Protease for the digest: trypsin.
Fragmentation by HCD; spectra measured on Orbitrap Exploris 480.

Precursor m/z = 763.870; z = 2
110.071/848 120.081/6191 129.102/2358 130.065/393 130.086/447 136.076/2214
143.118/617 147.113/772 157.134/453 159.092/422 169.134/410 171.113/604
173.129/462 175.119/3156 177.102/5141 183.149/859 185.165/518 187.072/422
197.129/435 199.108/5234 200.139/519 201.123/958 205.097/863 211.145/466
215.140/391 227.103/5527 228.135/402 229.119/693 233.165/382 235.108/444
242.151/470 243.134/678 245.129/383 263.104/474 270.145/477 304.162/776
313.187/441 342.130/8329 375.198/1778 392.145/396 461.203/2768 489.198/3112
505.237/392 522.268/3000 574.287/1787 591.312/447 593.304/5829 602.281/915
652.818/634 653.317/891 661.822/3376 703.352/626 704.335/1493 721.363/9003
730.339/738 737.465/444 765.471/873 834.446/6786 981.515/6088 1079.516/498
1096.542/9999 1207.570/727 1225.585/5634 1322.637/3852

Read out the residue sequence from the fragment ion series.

From precursor m/z 763.870 and charge 2+, the neutral mass comes to 1525.725 Da.

Reading the y ions from the C-terminus, with water plus a proton (19.018) as the start:
y1 175.119: +156.101 = R
y2 304.162: +129.043 = E
y3 375.198: +71.036 = A
y4 522.268: +147.070 = F
y5 593.304: +71.036 = A
y6 721.363: +128.059 = Q
y7 834.446: +113.083 = L/I
y8 981.515: +147.069 = F
y9 1096.542: +115.027 = D
y10 1225.585: +129.043 = E
y11 1322.637: +97.052 = P
Difference between MH+ and the last y ion: 204.10 = a gap that fits F + G (order open)

Sequence with mass gaps: [204.10 Da]PEDFLQAFAER. Read L as L or I.

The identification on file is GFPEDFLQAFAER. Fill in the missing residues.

GF weighs 204.090, for the gap of 204.10.
The peptide's calculated mass is 1525.720 Da.

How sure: very high
What each peak is: 175.119 -> y1 | 304.162 -> y2 | 375.198 -> y3 | 522.268 -> y4 | 593.304 -> y5 | 721.363 -> y6 | 834.446 -> y7 | 981.515 -> y8 | 1096.542 -> y9 | 1225.585 -> y10 | 1322.637 -> y11 | 661.822 -> y11^2 | 205.097 -> b2 | 505.237 -> y4-NH3 | 703.352 -> y6-H2O | 704.335 -> y6-NH3 | 1079.516 -> y9-NH3 | 1207.570 -> y10-H2O | 652.818 -> y11-H2O^2 | 177.102 -> a2 | 199.108 -> internal PE-CO | 227.103 -> internal PE | 235.108 -> internal DF-CO | 242.151 -> internal LQ | 245.129 -> internal FP | 263.104 -> internal DF | 313.187 -> internal LQA | 342.130 -> internal PED | 392.145 -> internal EDF | 489.198 -> internal FPED | 602.281 -> internal PEDFL | 730.339 -> internal PEDFLQ | 120.081 -> imm. F | 653.317 -> y11-H2O^2+i